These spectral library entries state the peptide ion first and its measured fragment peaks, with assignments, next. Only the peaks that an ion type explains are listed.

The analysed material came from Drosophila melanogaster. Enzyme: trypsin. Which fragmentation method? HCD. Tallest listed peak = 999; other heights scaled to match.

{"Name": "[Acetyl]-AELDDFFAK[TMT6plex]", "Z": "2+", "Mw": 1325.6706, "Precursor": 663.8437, "peaks": [[102.055, 999, "imm(E)"], [114.055, 673, "b1"], [120.081, 489, "imm(F)"], [201.124, 90, "int LD-CO"], [203.066, 36, "int DD-CO"], [215.103, 25, "a2"], [215.139, 235, "int EL-CO"], [225.123, 242, "int EL-H2O"], [229.118, 129, "int LD"], [230.170, 642, "whole tag"], [231.061, 86, "int DD"], [235.108, 80, "int DF-CO"], [243.098, 847, "b2"], [243.134, 54, "int EL"], [263.103, 41, "int DF"], [328.187, 75, "a3"], [338.171, 23, "b3-H2O"], [340.150, 162, "int ELD-H2O"], [344.145, 300, "int LDD"], [356.182, 55, "b3"], [358.161, 75, "int ELD"], [359.250, 28, "y1-NH3"], [376.275, 649, "y1"], [378.130, 25, "int DDF"], [447.313, 897, "y2"], [473.188, 41, "int ELDD"], [594.382, 476, "y3"], [741.450, 111, "y4"], [856.479, 32, "y5"], [971.507, 37, "y6"]]}
ID confidence: very high